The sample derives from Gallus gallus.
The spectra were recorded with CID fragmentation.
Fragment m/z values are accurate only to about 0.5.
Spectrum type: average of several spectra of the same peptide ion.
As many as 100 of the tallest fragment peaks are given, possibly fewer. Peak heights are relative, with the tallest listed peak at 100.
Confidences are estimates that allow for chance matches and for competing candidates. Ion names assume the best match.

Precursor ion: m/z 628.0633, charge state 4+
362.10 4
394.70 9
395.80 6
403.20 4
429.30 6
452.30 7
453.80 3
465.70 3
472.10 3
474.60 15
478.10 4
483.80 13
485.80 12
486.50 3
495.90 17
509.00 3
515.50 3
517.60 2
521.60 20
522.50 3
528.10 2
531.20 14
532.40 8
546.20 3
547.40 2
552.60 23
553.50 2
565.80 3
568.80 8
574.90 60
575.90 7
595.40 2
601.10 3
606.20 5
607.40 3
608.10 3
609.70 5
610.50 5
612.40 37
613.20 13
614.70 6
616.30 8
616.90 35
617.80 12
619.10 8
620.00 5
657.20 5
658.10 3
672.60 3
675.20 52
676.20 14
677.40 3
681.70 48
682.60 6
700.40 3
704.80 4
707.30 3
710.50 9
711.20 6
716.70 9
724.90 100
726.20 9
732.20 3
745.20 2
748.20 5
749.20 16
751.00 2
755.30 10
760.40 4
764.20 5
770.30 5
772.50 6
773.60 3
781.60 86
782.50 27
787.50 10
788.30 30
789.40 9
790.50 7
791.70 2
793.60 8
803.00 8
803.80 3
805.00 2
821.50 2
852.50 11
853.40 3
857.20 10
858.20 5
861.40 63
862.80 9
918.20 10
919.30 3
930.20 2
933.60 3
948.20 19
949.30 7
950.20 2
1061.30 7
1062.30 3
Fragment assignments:
362.10 → b3
483.80 → y13 3+
495.90 → y9 2+
521.60 → y14 3+
546.20 → b5
552.60 → y10 2+
574.90 → y15 3+ or b10 2+
612.40 → y16 3+
616.90 → y11 2+
675.20 → b6
676.20 → b6 isotope
681.70 → y12 2+
724.90 → y13 2+
755.30 → y20 3+
781.60 → y14 2+
788.30 → b7
789.40 → b7 isotope
861.40 → y15 2+
918.20 → y16 2+
948.20 → b8
949.30 → b8 isotope
Sequence: MDDPSEIC(+57.02)LSEEISIPAIPHKK
Match confidence: 0.99
Formula: C108H177N27O37S2
Matched intensity: 59%
Bond coverage: 11 of 21
Species: Gallus gallus
Order not fixed by the main ion series: M1-D2, P4-S5, S14-K22